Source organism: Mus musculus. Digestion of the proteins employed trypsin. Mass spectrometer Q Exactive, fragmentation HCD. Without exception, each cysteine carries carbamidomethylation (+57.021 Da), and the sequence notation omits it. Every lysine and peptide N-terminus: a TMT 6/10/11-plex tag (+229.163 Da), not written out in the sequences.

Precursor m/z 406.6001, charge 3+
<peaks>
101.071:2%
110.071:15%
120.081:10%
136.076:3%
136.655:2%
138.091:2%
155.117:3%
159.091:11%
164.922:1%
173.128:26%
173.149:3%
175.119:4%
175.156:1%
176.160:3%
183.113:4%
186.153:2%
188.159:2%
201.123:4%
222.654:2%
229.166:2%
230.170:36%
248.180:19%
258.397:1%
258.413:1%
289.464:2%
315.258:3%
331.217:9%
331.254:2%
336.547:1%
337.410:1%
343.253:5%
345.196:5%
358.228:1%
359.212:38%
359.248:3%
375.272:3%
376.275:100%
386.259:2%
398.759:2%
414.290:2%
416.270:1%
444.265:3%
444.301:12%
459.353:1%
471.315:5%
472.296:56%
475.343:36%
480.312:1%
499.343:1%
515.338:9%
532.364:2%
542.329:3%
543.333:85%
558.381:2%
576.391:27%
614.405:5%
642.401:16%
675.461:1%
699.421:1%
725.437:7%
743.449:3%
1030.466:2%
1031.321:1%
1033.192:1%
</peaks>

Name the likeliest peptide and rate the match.
1) EIAVTVK, 0.99

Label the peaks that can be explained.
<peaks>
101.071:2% unassigned
110.071:15% unassigned
120.081:10% unassigned
136.076:3% unassigned
136.655:2% unassigned
138.091:2% unassigned
155.117:3% unassigned
159.091:11% unassigned
164.922:1% unassigned
173.128:26% internal VT-CO
173.149:3% unassigned
175.119:4% unassigned
175.156:1% unassigned
176.160:3% unassigned
183.113:4% internal VT-H2O
186.153:2% unassigned
188.159:2% unassigned
201.123:4% internal VT
222.654:2% unassigned
229.166:2% unassigned
230.170:36% cleaved tag
248.180:19% unassigned
258.397:1% unassigned
258.413:1% unassigned
289.464:2% unassigned
315.258:3% unassigned
331.217:9% a1
331.254:2% unassigned
336.547:1% unassigned
337.410:1% unassigned
343.253:5% unassigned
345.196:5% unassigned
358.228:1% unassigned
359.212:38% b1
359.248:3% y1-NH3
375.272:3% unassigned
376.275:100% y1
386.259:2% unassigned
398.759:2% unassigned
414.290:2% unassigned
416.270:1% unassigned
444.265:3% unassigned
444.301:12% a2
459.353:1% unassigned
471.315:5% unassigned
472.296:56% b2
475.343:36% y2
480.312:1% unassigned
499.343:1% unassigned
515.338:9% a3
532.364:2% unassigned
542.329:3% unassigned
543.333:85% b3
558.381:2% y3-H2O
576.391:27% y3
614.405:5% a4
642.401:16% b4
675.461:1% y4
699.421:1% unassigned
725.437:7% b5-H2O
743.449:3% b5
1030.466:2% unassigned
1031.321:1% unassigned
1033.192:1% unassigned
</peaks>

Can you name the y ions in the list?
y1, y2, y3 and y4.

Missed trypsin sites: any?
No.